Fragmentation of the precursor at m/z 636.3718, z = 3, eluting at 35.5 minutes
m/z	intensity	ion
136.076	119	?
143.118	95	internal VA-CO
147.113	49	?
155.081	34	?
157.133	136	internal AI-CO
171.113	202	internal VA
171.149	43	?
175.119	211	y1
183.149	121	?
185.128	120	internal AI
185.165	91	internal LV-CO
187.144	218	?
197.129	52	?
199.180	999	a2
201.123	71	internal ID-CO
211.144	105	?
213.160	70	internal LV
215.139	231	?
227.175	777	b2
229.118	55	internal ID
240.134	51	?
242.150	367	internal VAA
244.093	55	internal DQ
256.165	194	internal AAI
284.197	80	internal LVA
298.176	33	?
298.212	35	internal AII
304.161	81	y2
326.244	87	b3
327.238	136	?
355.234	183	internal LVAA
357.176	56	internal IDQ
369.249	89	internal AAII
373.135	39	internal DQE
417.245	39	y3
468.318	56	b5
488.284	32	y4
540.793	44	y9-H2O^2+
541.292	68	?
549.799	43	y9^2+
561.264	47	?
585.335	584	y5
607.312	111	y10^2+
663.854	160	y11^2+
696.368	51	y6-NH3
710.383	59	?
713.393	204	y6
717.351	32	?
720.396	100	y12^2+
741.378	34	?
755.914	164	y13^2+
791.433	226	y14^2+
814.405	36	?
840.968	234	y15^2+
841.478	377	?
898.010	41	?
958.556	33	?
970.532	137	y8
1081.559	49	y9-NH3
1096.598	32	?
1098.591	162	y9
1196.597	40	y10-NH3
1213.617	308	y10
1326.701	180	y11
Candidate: ILVAAIIDQEKQPALER
Posterior probability: 99%
Molecular formula: C85H147N23O26 | Theoretical neutral mass: 1906.0888 Da | Error: +2.5 ppm | Cleavages seen: 14 of 16 | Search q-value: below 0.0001 | Taxon: Aliivibrio salmonicida | Precursor neutral mass: 1906.094 Da | Order not fixed by the main ion series: E10-K11

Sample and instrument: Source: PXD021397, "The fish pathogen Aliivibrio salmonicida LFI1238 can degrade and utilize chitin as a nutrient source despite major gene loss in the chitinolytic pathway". The sample analysed here came from Aliivibrio salmonicida LFI1238. Conditions of this sample: strain: LFI1238; medium: minimal medium with 1% beta-chitin as sole carbon source; time: mid-exponential phase. Protease used: trypsin. Instrument: Q Exactive (fragmentation by HCD).